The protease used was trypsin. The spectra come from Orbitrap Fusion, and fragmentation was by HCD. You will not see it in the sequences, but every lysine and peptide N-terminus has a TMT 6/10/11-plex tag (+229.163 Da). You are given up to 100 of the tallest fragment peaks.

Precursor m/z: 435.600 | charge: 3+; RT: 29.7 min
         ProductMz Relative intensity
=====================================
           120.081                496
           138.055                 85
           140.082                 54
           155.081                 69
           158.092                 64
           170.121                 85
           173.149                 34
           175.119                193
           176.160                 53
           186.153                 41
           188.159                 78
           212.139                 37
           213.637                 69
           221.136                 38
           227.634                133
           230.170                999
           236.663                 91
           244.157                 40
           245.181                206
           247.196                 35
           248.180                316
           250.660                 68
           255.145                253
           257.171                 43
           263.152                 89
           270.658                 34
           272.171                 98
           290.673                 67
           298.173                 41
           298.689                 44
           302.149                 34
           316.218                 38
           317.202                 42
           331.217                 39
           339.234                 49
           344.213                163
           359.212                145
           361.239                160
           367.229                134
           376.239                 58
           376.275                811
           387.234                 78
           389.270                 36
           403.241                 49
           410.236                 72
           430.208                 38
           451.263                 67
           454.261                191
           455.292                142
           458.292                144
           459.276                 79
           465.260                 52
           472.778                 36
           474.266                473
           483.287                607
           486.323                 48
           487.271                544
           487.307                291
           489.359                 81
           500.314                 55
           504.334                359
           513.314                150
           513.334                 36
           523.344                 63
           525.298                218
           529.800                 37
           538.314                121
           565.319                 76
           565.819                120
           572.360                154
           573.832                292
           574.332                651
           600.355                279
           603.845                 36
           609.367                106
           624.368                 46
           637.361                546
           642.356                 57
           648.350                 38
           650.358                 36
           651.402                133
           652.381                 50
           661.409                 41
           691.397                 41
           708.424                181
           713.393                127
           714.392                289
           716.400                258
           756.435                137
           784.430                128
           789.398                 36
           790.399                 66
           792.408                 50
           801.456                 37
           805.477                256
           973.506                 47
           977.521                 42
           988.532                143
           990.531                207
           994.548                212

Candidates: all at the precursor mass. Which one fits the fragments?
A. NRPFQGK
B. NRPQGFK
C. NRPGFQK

C
A count of matched b and y ions gives 8 for A, 9 for B and 11 for C.

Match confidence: confident, 99%
Identified fragments:
mz,ion
120.081,Imm-F
230.170,whole tag
244.157,y2-NH3^2+
250.660,b2^2+
290.673,b3-NH3^2+
302.149,int(PGF)
316.218,a1
344.213,b1
376.275,y1
403.241,y5^2+
430.208,int(PGFQ)
465.260,b6^2+
472.778,y6-NH3^2+
483.287,b2-NH3
486.323,y2-H2O
487.307,y2-NH3
500.314,b2
504.334,y2
637.361,b4-NH3
651.402,y3
691.397,y4-NH3
708.424,y4
784.430,b5-NH3
801.456,b5
805.477,y5